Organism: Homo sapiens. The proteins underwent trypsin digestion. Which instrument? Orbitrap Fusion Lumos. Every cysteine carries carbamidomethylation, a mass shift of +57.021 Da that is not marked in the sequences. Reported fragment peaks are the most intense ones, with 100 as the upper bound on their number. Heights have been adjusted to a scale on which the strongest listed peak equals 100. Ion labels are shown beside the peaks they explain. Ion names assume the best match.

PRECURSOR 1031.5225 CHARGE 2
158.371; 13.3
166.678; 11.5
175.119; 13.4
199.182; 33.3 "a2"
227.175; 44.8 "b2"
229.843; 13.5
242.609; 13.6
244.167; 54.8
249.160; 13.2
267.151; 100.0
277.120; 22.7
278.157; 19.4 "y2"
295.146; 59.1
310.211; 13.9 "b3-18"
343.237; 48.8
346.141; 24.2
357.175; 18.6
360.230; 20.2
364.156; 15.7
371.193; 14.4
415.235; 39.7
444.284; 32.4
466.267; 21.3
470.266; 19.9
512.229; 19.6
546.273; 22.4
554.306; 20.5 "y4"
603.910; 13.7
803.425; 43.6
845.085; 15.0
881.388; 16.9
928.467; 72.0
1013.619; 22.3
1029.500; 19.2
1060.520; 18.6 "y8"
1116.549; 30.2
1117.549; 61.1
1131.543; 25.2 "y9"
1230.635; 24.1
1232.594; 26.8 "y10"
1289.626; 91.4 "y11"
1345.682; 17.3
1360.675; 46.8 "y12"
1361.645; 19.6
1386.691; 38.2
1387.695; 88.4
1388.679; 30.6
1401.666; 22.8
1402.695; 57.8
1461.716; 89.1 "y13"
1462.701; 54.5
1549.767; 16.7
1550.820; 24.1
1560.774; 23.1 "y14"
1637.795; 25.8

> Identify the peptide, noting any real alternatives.
ILTSSVTAGTAEEFTYIMK
Posterior probability: 99%

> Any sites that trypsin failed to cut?
Missed cleavages: none.